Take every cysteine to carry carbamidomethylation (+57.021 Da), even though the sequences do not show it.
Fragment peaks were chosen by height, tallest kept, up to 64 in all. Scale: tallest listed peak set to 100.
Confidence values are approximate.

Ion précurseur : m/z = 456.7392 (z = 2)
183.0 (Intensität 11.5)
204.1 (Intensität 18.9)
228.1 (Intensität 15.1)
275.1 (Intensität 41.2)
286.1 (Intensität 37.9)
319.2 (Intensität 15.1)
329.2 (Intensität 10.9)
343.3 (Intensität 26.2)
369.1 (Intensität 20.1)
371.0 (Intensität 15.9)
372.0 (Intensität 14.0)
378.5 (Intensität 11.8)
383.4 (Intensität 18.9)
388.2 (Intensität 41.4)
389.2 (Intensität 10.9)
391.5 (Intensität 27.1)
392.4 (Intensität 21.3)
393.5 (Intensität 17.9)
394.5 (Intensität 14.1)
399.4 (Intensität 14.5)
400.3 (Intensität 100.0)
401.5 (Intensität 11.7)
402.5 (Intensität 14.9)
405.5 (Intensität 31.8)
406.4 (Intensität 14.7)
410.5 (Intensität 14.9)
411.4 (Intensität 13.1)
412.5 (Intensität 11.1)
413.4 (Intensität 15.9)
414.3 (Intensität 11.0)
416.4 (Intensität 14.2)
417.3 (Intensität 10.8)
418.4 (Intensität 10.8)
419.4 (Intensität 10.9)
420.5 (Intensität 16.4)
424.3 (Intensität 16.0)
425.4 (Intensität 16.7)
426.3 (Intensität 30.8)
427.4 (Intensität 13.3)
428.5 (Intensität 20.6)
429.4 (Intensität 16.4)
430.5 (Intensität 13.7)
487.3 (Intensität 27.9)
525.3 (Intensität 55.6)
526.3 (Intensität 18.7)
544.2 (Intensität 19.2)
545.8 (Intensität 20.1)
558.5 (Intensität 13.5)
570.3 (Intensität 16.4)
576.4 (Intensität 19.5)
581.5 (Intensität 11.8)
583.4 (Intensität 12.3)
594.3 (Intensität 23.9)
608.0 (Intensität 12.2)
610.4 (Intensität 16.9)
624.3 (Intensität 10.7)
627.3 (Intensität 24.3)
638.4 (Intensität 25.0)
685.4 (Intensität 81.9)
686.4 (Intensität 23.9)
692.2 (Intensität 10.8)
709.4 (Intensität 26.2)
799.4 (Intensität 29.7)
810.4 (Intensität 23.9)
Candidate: LNCHIAGK
P(correct): 99%
Modified residues: only the fixed ones
Elemental formula: C38H65N13O11S
Calculated monoisotopic mass: 911.4647 Da
Error: -1.0 ppm
Matched intensity: 35%
Bond coverage: 5 of 7
Protein's organism: Mesomycoplasma hyopneumoniae
Precursor neutral mass: 911.464 Da
Order taken from the database: H4-I5, G7-K8
Fragment annotation:
204.1 y(2)
228.1 b(2)
275.1 y(3)
388.2 b(3) or y(4)
400.3 y(7)²⁺
525.3 y(5)
526.3 y(5) M+1
638.4 b(5)
685.4 y(6)
686.4 y(6) M+1
709.4 b(6)
799.4 y(7)

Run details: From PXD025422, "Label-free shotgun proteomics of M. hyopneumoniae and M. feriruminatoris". Organisms in this study: Mesomycoplasma hyopneumoniae 232 and Mycoplasma feriruminatoris. Sample details: strain: 232; material: cells; medium: Hayflick medium without glucose with 0.5% sodium pyruvate; time: 48 h growth. Digestion enzyme: trypsin. Spectra were recorded on LTQ Orbitrap Velos using CID fragmentation. The fragment scans are low resolution (about ±0.5 m/z).